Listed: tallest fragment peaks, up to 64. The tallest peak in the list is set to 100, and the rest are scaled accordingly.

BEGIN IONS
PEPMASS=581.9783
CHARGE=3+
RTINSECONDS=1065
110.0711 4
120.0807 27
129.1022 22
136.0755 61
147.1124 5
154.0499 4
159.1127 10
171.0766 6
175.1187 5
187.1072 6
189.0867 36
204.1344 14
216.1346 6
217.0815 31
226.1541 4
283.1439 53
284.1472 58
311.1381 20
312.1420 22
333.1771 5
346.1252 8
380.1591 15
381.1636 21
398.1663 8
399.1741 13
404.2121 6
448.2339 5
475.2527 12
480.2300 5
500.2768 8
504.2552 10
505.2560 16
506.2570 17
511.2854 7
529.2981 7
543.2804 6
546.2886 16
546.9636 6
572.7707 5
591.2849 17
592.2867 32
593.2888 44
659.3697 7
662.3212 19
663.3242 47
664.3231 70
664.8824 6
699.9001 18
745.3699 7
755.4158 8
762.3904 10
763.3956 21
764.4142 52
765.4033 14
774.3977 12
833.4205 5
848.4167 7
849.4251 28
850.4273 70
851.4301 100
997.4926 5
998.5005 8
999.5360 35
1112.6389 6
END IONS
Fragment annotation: 147.1124 (y1) | 204.1344 (y2) | 333.1771 (y3) | 404.2121 (y4) | 475.2527 (y5) | 546.2886 (y6) | 659.3697 (y7) | 774.3977 (y8) | 999.5360 (y10) | 500.2768 (y10++) | 1112.6389 (y11) | 699.9001 (y14++) | 764.4142 (y15++) | 217.0815 (b2) | 346.1252 (b3) | 745.3699 (b7) | 543.2804 (b10++) | 129.1022 (y1-H2O) | 187.1072 (y2-NH3) | 755.4158 (y15-H2O++) | 762.3904 (b15-NH3++) | 189.0867 (a2)
Proposed sequence: SEEASKLPKDIAAAEGK
Posterior probability: 0.99
Modifications: none; Elemental formula: C74H126N20O28; Measured neutral mass: 1742.913 Da

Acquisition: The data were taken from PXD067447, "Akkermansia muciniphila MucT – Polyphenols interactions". The sample comes from Akkermansia muciniphila ATCC BAA-835. Experimental condition: strain: MucT (ATCC BAA-835); material: cells; medium: basal medium; treatment: vehicle control; time: 12 h. The peptides result from digestion with trypsin. Instrument: Orbitrap Exploris 480 (fragmentation by HCD).